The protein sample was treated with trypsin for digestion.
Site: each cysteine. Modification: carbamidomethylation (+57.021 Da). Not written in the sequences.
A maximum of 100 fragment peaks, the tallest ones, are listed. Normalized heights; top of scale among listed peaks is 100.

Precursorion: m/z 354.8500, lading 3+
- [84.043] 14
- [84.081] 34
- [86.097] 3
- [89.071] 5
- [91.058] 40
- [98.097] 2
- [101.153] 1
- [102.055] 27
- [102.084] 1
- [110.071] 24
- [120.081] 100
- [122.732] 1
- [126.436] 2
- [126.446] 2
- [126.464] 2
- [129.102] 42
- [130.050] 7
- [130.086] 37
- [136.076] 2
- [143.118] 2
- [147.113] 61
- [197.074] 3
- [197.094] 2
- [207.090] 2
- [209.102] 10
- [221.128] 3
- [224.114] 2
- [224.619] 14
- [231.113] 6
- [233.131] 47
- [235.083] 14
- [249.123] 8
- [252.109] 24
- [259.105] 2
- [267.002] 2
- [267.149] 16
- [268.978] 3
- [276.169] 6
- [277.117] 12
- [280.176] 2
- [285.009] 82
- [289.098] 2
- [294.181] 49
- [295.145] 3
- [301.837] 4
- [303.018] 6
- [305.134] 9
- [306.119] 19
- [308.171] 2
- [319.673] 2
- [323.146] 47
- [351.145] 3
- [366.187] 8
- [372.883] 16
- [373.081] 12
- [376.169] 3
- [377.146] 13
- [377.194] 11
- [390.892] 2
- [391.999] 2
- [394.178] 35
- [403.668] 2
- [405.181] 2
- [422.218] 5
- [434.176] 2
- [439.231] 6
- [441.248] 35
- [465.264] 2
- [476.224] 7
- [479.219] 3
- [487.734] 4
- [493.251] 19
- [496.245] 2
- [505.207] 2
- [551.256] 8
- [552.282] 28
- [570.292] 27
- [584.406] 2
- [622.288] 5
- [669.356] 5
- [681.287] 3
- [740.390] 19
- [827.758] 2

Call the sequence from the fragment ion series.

The precursor is at m/z 354.8500, its charge is 3+, and its neutral mass is 1061.528 Da.

y series, read from the C-terminus, beginning at water plus a proton (19.018):
y1 147.113: +128.095 = K
y2 294.181: +147.068 = F
y3 441.248: +147.067 = F
y4 570.292: +129.044 = E
y5 669.356: +99.064 = V
y6 740.390: +71.034 = A
MH+ exceeds the last y ion by 322.15, corresponding to a gap of unknown composition

b ladder, starting at 1.007 for a proton, read from the N-terminus:
b? 323.146: +322.139 = a gap of unknown composition
b? 394.178: +71.032 = A
b? 493.251: +99.073 = V
b? 622.288: +129.037 = E
Whole peptide (MH+, less water) minus the last b ion: 422.24 = a gap of unknown composition

Together the steps give (322.139 Da)AVEFFK, with each open stretch written as its mass.

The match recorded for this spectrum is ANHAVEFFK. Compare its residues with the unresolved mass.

ANH weighs 322.139, for the gap of 322.139.
Calculated mass 1061.529 Da; observed 1061.528 Da.

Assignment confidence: 99%
Annotation:
mz,ion
120.081,Imm-F
147.113,y1
294.181,y2
323.146,b3
129.102,y1-H2O
130.086,y1-NH3
441.248,y3
394.178,b4
84.081,Imm-K-NH3
552.282,y4-H2O
570.292,y4
102.055,Imm-E
252.109,NH internal
110.071,Imm-H
493.251,b5
306.119,b3-NH3
740.390,y6
267.149,FF-CO internal
84.043,Imm-E-H2O
277.117,EF internal
209.102,HA internal
305.134,b3-H2O
249.123,EF-CO internal
366.187,a4
476.224,b5-NH3
439.231,y7++
276.169,y2-H2O
669.356,y5
622.288,b6
487.734,y8-NH3++
295.145,FF internal
376.169,b4-H2O
221.128,y3++
224.114,NH-CO internal
308.171,HAV internal
259.105,EF-H2O internal